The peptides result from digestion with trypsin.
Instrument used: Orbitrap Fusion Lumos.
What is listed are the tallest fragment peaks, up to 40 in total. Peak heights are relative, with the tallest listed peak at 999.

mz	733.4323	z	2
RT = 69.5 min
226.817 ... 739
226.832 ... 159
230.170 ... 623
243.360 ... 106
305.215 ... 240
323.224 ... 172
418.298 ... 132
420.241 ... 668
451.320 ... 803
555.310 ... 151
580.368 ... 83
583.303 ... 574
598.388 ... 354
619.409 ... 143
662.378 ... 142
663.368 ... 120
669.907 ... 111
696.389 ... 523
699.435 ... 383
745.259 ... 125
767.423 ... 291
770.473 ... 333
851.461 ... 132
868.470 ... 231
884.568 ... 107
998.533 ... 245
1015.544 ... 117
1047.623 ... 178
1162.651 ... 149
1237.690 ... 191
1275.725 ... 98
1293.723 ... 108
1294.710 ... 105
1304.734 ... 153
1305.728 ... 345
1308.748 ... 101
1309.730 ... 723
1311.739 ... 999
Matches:
1. (tmtpro)-DYIATFK(tmtpro) (confidence 99%)
Calculated monoisotopic mass: 1464.8474 Da
Precursor mass error: +1.8 ppm
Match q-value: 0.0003
Order not fixed by the main ion series: none
Fragment annotation:
m/z 451.32: y1
m/z 598.39: y2
m/z 699.44: y3
m/z 770.47: y4
m/z 420.24: b1
m/z 583.30: b2
m/z 696.39: b3
m/z 767.42: b4
m/z 868.47: b5
m/z 1015.54: b6
m/z 555.31: a2
m/z 305.22: cleaved tag